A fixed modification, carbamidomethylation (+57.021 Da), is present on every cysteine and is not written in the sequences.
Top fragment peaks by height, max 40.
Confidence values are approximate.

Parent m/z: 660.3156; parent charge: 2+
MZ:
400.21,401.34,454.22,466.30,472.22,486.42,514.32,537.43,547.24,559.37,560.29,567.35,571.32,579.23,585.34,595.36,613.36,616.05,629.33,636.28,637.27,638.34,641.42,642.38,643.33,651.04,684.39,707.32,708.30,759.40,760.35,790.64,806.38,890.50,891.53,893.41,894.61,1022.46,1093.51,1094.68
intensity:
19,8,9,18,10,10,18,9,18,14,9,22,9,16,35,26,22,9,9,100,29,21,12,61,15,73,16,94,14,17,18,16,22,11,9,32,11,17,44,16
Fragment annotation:
- 486.42: a(5)
- 514.32: b(5)
- 547.24: y(10) 2+
- 579.23: y(4)
- 595.36: b(6)-H2O
- 613.36: b(6)
- 636.28: y(5)
- 637.27: y(5) 13C
- 651.04: p-H2O 2+
- 684.39: b(7)
- 707.32: y(6)
- 708.30: y(6) 13C
- 806.38: y(7)
- 893.41: y(8)
- 894.61: y(8) 13C
- 1022.46: y(9)
- 1093.51: y(10)
- 1094.68: y(10) 13C
Best candidate: LIAESVAGCEDR 99%
Modified residues: only the fixed ones | Theoretical neutral mass: 1318.6187 Da | Precursor mass error: -1.6 ppm | Explained intensity: 61% | Bond coverage: 7 of 11 | Organism: Myxococcus xanthus | Precursor neutral mass: 1318.617 Da | Residues whose order the peaks leave open: C9-R12

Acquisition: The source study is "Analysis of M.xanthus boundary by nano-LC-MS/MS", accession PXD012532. This one is from Myxococcus xanthus DK 1622. Colony cells at interaction zone scraped from CTT agar, sonicated in PBS, reduced/alkylated, filter desalted, trypsin in-solution digest, ZipTip C18; nano-LC C18 (Reprosil) 120 min gradient, LTQ Orbitrap Velos Pro, DDA top10 CID. Experimental condition: strain: DK1622; material: colony cells from interaction zone; medium: CTT agar (1.5%); pairing: wild type with wild type (non-boundary); genotype: wild type. Proteins were digested with trypsin. MS/MS on LTQ Orbitrap Velos, fragmentation by CID. Low-resolution MS/MS; allow 0.5 m/z on fragment masses.